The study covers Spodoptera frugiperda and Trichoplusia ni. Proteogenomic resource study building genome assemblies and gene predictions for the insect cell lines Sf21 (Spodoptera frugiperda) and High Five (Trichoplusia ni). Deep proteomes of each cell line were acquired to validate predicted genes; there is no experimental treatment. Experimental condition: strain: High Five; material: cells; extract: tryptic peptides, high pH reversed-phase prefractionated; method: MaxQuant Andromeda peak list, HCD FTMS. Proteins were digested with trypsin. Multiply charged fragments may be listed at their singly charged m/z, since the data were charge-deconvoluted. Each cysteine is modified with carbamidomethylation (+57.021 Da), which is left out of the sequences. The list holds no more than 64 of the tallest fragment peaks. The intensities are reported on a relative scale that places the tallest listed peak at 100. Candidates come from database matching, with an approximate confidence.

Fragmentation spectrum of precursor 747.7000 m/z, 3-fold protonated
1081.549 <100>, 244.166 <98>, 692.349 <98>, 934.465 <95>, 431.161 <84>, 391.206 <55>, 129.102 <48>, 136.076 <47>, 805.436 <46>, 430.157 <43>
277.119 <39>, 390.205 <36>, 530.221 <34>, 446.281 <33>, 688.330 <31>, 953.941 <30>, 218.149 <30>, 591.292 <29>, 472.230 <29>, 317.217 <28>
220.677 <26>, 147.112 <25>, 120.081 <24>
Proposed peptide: KNTASADTATAQFEITESVEK
How sure: 0.90
Close rivals: -
PTMs: none; Calculated monoisotopic mass: 2240.0808 Da; Mass error: -1.2 ppm; Cleavages seen: 7 of 20; Order not shown by the fragments: K1-D7, T8-Q12, E17-E20
Labelled peaks: 1081.549 = y9+, 692.349 = y6+, 934.465 = y8+, 129.102 = y1-H2O+, 805.436 = y7+, 277.119 = int FE, 390.205 = int FEI, 688.330 = b7+, 591.292 = y5+, 472.230 = b10-H2O++, 147.112 = y1+, 120.081 = immonium F